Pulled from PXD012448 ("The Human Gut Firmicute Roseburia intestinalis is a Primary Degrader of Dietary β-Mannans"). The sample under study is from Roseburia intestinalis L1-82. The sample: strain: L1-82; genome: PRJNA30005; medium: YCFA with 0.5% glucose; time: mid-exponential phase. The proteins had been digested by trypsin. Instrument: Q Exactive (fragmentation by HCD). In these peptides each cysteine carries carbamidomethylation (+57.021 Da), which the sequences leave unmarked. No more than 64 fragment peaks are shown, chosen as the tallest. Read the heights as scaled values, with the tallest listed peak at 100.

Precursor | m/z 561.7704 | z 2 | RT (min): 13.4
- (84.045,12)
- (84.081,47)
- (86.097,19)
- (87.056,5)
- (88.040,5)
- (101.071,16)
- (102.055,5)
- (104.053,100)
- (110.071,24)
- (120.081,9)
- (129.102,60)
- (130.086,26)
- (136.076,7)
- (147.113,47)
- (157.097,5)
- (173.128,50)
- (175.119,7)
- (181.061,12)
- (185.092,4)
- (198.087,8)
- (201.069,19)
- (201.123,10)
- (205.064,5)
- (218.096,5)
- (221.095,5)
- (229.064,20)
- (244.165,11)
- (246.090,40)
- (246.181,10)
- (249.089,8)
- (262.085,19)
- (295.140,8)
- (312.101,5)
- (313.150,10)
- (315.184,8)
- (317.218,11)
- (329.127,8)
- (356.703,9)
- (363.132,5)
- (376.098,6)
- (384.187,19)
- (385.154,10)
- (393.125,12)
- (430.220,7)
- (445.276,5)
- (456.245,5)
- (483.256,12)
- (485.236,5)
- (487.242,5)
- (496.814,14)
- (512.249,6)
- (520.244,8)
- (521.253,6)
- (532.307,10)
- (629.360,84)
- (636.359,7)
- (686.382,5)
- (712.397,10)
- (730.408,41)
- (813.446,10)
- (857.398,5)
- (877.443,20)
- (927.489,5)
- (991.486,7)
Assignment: MNM(ox)TPSQAVK
Conf.: firm
Modified residues: oxidation on M3
Mass error: +4.7 ppm
Matched intensity: 74%
Bonds covered: 9 of 9
From protein: Triosephosphate isomerase (tpiA, C7GDN1)
Protein's organism: Roseburia intestinalis
Measured neutral mass: 1121.526 Da
Matched peaks:
84.05,immonium Q-NH3
84.08,immonium K-NH3
87.06,immonium N
101.07,immonium Q
104.05,immonium M
129.10,y1-H2O
130.09,y1-NH3
147.11,y1
157.10,internal-PS-CO
185.09,internal-PS
218.10,a2
221.10,internal-M(ox)T-CO
229.06,b2-NH3
246.09,b2
246.18,y2
249.09,internal-M(ox)T
262.09,internal-NM(ox)
295.14,internal-PSQ-H2O
313.15,internal-PSQ
315.18,y6^2
317.22,y3
329.13,b3-CH4SO
356.70,y7-H2O^2
363.13,internal-NM(ox)T
376.10,b3-NH3
384.19,internal-PSQA
393.13,b3
430.22,y8-H2O^2
445.28,y4
483.26,internal-PSQAV
487.24,y9-H2O^2
532.31,y5
629.36,y6
712.40,y7-H2O
730.41,y7
813.45,y8-CH4SO
877.44,y8
927.49,y9-CH4SO
991.49,y9